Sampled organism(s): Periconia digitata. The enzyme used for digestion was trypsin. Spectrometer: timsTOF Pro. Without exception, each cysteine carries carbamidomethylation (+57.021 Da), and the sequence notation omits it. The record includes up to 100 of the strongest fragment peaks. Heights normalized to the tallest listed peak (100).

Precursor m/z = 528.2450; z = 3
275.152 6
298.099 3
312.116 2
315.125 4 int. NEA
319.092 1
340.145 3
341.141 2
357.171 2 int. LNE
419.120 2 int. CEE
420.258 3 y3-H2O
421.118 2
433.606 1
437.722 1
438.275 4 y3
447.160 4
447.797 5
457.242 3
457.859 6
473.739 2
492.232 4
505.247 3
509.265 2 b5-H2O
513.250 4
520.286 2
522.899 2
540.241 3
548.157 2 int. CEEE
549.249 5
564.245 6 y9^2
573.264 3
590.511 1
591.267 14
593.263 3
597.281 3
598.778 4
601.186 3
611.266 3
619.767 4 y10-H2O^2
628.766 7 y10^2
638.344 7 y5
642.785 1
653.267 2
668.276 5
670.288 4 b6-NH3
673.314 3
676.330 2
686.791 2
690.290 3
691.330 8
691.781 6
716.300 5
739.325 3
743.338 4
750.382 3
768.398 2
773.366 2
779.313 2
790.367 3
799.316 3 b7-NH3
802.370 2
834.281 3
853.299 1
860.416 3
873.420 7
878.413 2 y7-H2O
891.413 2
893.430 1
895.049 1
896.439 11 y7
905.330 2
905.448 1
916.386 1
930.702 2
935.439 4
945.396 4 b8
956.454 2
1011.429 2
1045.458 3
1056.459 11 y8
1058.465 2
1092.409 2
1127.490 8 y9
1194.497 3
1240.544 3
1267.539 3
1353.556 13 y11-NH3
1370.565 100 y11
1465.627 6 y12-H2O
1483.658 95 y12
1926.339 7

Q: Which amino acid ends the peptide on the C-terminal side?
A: Lysine, K.

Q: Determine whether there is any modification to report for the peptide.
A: No, none.

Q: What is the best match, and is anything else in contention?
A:
- VLNEACEEEAYKK: 99%

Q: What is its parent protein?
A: 40S ribosomal protein S12 (PDIGIT_LOCUS6139, A0A9W4UF03), residues 68 to 80.